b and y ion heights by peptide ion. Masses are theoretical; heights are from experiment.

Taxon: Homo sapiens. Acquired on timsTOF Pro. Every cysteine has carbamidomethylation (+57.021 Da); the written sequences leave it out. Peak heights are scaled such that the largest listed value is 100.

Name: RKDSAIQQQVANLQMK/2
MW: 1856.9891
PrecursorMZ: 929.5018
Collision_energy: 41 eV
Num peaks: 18
278.153 69 y(2)
400.230 85 b(3)
406.212 52 y(3)
519.296 42 y(4)
558.299 29 b(5)
633.339 56 y(5)
671.383 100 b(6)
704.376 82 y(6)
799.442 55 b(7)
803.444 55 y(7)
927.501 53 b(8)
931.503 97 y(8)
1055.559 15 b(9)
1154.628 14 b(10)
1225.665 52 b(11)
1458.773 85 y(13)
1580.850 15 b(14)
1701.895 44 y(15)

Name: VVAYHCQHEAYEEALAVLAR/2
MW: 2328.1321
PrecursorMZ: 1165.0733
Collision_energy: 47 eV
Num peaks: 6
359.240 47 y(3)
433.245 42 b(4)
458.309 27 y(4)
971.552 100 y(9)
1124.494 45 b(9)
1358.595 38 b(11)

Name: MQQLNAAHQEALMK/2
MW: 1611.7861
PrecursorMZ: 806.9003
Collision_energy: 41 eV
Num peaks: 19
260.106 100 b(2)
278.153 67 y(2)
388.165 92 b(3)
391.237 73 y(3)
462.274 53 y(4)
501.249 49 b(4)
591.317 54 y(5)
686.329 31 b(6)
719.376 36 y(6)
757.366 37 b(7)
856.435 77 y(7)
894.425 56 b(8)
927.472 90 y(8)
998.509 14 y(9)
1112.552 32 y(10)
1222.563 27 b(11)
1225.636 44 y(11)
1353.694 29 y(12)
1466.688 33 b(13)

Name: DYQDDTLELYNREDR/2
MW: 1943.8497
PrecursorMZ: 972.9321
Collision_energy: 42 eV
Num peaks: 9
279.098 82 b(2)
290.146 37 y(2)
407.156 80 b(3)
575.290 86 y(4)
689.333 52 y(5)
852.396 34 y(6)
965.480 94 y(7)
1093.468 46 b(9)
1094.522 100 y(8)

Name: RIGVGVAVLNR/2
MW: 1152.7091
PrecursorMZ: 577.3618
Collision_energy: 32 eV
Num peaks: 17
289.162 25 y(2)
327.214 24 b(3)
402.246 23 y(3)
426.282 27 b(4)
483.304 24 b(5)
501.314 6 y(4)
572.352 25 y(5)
582.372 29 b(6)
653.409 100 b(7)
671.420 29 y(6)
728.441 55 y(7)
752.478 34 b(8)
827.510 21 y(8)
865.562 14 b(9)
884.531 37 y(9)
979.605 28 b(10)
997.615 25 y(10)

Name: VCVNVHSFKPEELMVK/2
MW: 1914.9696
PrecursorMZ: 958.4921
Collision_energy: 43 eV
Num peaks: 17
246.181 37 y(2)
260.106 91 b(2)
359.175 38 b(3)
377.222 54 y(3)
473.218 85 b(4)
490.306 65 y(4)
572.286 72 b(5)
619.348 84 y(5)
709.345 41 b(6)
748.391 96 y(6)
796.377 76 b(7)
845.444 57 y(7)
943.445 79 b(8)
1071.540 72 b(9)
1207.639 100 y(10)
1297.636 15 b(11)
1344.698 15 y(11)

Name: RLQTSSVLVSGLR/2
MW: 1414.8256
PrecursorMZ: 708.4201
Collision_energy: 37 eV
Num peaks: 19
345.224 39 y(3)
398.251 73 b(3)
432.257 54 y(4)
499.299 100 b(4)
531.325 48 y(5)
586.331 21 b(5)
644.409 18 y(6)
673.363 38 b(6)
772.431 45 b(7)
830.509 9 y(8)
885.515 41 b(8)
917.541 21 y(9)
984.584 8 b(9)
1018.589 36 y(10)
1071.616 49 b(10)
1128.637 31 b(11)
1146.648 39 y(11)
1241.721 8 b(12)
1259.732 36 y(12)

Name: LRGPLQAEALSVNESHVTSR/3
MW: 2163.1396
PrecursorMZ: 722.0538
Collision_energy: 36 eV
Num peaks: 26
262.151 9 y(2)
363.199 78 y(3)
368.727 72 b(7) 2+
433.248 47 b(8) 2+
462.267 83 y(4)
465.225 28 y(8) 2+
468.767 41 b(9) 2+
514.760 32 y(9) 2+
537.351 33 b(5)
558.276 100 y(10) 2+
568.825 50 b(11) 2+
599.326 43 y(5)
614.818 44 y(11) 2+
650.336 28 y(12) 2+
665.409 47 b(6)
686.358 42 y(6)
714.857 61 y(13) 2+
736.446 21 b(7)
739.902 56 b(14) 2+
815.401 9 y(7)
865.489 44 b(8)
929.444 43 y(8)
936.526 19 b(9)
1028.512 26 y(9)
1049.610 42 b(10)
1115.544 9 y(10)

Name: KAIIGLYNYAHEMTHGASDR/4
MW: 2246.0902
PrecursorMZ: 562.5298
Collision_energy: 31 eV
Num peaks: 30
313.223 31 b(3)
321.651 11 y(6) 2+
372.175 19 y(7) 2+
426.307 16 b(4)
437.695 22 y(8) 2+
448.215 11 y(4)
483.329 21 b(5)
502.217 20 y(9) 2+
505.237 100 y(5)
570.746 54 y(10) 2+
596.413 21 b(6)
606.265 26 y(11) 2+
622.843 23 b(11) 2+
642.295 26 y(6)
687.364 15 b(12) 2+
687.796 18 y(12) 2+
743.343 26 y(7)
744.818 56 y(13) 2+
752.884 34 b(13) 2+
759.476 5 b(7)
826.350 5 y(14) 2+
873.519 14 b(8)
874.384 15 y(8)
882.892 17 y(15) 2+
911.402 35 y(16) 2+
967.944 14 y(17) 2+
1003.426 4 y(9)
1060.005 17 y(19) 2+
1140.485 11 y(10)
1211.522 13 y(11)

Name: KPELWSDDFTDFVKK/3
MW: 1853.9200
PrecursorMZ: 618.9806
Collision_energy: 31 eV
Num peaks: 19
226.155 36 b(2)
355.198 9 b(3)
369.213 57 y(6) 2+
442.747 37 y(7) 2+
468.282 52 b(4)
521.345 21 y(4)
557.774 22 y(9) 2+
601.290 18 y(10) 2+
610.285 40 b(10) 2+
636.372 61 y(5)
654.361 9 b(5)
737.419 76 y(6)
741.333 24 b(12) 2+
856.420 42 b(7)
863.920 100 y(14) 2+
884.488 22 y(7)
971.447 11 b(8)
999.515 9 y(8)
1118.515 43 b(9)